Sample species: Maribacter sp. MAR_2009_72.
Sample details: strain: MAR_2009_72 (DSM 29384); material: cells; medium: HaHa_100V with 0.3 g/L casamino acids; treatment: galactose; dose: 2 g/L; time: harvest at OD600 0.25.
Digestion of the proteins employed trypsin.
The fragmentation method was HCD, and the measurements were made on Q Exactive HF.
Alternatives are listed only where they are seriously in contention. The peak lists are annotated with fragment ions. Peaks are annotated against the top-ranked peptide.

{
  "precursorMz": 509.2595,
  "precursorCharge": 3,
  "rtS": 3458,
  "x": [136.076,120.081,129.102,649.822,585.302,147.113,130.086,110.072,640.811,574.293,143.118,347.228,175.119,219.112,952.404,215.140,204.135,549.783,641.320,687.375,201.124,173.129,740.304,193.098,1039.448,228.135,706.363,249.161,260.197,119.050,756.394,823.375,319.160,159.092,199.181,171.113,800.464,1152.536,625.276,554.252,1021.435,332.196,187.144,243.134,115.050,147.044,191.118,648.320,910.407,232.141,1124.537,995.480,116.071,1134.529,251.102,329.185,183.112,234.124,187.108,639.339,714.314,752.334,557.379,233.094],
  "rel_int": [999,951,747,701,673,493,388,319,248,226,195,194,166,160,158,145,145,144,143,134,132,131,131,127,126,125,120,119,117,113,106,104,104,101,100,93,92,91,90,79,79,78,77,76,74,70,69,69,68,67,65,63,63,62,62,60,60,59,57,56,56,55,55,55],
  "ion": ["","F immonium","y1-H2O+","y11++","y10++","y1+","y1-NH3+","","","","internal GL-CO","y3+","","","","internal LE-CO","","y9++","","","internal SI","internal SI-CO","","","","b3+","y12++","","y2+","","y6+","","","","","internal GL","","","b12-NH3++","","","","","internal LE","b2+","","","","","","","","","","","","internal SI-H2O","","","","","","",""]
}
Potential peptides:
  GGLEAGREFFDSIK, 0.99
Elemental formula: C68H104N18O22 | Calculated mass: 1524.7573 Da | Backbone bonds with an ion: 8 of 13 | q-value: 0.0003 | Precursor neutral mass: 1524.757 Da